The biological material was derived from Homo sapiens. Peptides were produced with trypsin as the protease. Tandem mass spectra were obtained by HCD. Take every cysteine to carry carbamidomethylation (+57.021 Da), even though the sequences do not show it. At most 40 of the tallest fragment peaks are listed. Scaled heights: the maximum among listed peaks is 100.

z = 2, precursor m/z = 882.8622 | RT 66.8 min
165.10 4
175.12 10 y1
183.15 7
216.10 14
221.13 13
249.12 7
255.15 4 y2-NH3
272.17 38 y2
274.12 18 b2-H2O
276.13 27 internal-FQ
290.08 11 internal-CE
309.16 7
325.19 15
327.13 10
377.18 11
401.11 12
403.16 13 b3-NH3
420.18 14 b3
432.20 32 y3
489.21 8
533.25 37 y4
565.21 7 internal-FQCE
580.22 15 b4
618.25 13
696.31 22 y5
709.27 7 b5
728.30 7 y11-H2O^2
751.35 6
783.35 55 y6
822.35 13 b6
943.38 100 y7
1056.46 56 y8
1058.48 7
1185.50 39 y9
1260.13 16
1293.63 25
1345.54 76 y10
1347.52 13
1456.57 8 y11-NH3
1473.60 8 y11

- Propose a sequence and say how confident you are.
  (+43.01)-TFQCELCSYTCPR
Assignment confidence: secure, 99%

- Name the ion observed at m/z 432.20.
  The peak at m/z 432.20 is y3: the last 3 residues (CPR), charge 1+.

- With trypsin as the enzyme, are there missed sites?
  Count: 0.

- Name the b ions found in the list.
  b3, b4, b5 and b6.

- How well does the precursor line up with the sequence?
  Calculated m/z: 882.8606; error: +1.9 ppm.